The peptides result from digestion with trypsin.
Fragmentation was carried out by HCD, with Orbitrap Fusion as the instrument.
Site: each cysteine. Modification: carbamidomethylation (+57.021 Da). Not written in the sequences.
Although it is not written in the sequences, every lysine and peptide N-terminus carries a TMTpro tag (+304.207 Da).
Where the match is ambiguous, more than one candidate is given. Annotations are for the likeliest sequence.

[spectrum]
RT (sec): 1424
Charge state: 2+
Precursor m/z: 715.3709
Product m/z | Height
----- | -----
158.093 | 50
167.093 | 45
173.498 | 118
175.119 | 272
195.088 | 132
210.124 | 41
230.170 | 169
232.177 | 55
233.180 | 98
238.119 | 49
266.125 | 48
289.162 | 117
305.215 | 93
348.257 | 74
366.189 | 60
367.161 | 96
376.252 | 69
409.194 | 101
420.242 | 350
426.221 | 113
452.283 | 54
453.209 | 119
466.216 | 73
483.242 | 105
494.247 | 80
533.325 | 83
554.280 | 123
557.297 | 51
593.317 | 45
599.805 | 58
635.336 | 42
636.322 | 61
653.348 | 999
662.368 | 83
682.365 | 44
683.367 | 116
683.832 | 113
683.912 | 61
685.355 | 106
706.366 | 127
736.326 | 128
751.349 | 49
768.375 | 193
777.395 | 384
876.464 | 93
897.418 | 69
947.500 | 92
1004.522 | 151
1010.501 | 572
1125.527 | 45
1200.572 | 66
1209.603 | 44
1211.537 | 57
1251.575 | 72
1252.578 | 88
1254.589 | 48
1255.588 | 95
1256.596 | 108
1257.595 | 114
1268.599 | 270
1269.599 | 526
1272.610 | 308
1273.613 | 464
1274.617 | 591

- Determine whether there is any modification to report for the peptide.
  No modifications to list.

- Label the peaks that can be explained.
  175.119 y1, 289.162 y3, 426.221 y4, 483.242 y5, 554.280 y6, 653.348 y7, 768.375 y8, 897.418 y9, 1010.501 y10, 420.242 b1, 533.325 b2, 662.368 b3, 777.395 b4, 876.464 b5, 947.500 b6, 1004.522 b7, 599.805 b9 2+, 158.093 y1-NH3, 409.194 y4-NH3, 466.216 y5-NH3, 636.322 y7-NH3, 751.349 y8-NH3, 706.366 precursor-H2O 2+, 167.093 int GH-CO, 195.088 int GH, 266.125 int AGH, 305.215 whole tag

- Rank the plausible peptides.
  {"DLEDVAGHGGR": 0.99}